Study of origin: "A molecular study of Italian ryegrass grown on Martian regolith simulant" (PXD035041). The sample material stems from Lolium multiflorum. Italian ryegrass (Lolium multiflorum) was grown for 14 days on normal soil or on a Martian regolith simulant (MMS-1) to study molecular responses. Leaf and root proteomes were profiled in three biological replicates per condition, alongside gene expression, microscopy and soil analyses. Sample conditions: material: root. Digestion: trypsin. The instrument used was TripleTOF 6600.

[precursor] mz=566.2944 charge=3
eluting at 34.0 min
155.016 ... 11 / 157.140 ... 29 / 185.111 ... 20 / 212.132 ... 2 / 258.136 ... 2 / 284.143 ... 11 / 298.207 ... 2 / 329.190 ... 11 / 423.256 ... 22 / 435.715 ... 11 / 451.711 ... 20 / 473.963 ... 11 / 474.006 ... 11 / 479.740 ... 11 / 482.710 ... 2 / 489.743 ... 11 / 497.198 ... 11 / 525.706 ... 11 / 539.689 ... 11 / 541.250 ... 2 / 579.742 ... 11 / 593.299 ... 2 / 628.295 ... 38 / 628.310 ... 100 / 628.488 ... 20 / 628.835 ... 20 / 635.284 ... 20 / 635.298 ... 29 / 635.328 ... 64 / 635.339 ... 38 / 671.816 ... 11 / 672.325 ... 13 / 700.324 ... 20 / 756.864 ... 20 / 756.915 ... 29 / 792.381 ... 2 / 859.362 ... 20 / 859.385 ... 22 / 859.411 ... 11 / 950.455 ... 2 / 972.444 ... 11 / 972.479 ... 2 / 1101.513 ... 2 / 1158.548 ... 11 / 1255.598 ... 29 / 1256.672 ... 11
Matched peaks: y5 = 635.328 | y7 +SH = 859.411 | y8 +L = 972.479 | y9 +E = 1101.513 | y10 +G = 1158.548 | y11 +P = 1255.598 | y11++ = 628.310 | y12++ +S = 671.816 | y13++ +G = 700.324 | y14++ +I = 756.864 | y15++ +A = 792.381 | b3 +IAI = 298.207 | y12++ M+1 = 672.325
Sequence: IAIGSPGELSHPDTFR, near certain, 99%
Molecular formula: C75H117N21O24 | Theoretical neutral mass: 1695.8580 Da | Mass error: +2.0 ppm | Intensity explained: 37% | Cleavages seen: 10 of 15 | Protein match: Tonoplast intrinsic protein (QYE76_058450, A0AAD8T5H2) | Protein positions: 6-21 | Protein's organism: Lolium multiflorum | Measured neutral mass: 1695.861 Da